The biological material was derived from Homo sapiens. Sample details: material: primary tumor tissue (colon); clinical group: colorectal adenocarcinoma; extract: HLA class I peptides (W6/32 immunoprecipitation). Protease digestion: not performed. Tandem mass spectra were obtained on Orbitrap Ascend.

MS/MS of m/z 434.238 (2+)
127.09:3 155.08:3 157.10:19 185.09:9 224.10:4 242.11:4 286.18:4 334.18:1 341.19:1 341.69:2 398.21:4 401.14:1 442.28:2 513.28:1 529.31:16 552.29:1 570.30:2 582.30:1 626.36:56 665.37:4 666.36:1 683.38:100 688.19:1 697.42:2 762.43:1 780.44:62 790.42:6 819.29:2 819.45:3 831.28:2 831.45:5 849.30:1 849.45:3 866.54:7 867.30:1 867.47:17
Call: SPGPSRPGL (0.99)
Chemical formula: C37H62N12O12
Calculated monoisotopic mass: 866.4610 Da
Matched intensity: 88%
Backbone bonds with an ion: 6 of 8
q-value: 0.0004
Organism: Homo sapiens
Measured neutral mass: 866.461 Da
Labelled peaks: y7 at 683.38, y8 at 780.44, y6 at 626.36, a2 at 157.10, precursor at 867.47, y5 at 529.31, b2 at 185.09, b3 at 242.11, b3-H2O at 224.10, y7-H2O at 665.37, y3 at 286.18, internal-GPSR at 398.21, internal-PG at 155.08, internal-PG-CO at 127.09, y4 at 442.28, y8-H2O at 762.43, internal-PSR at 341.19, b6 at 582.30, y7-NH3 at 666.36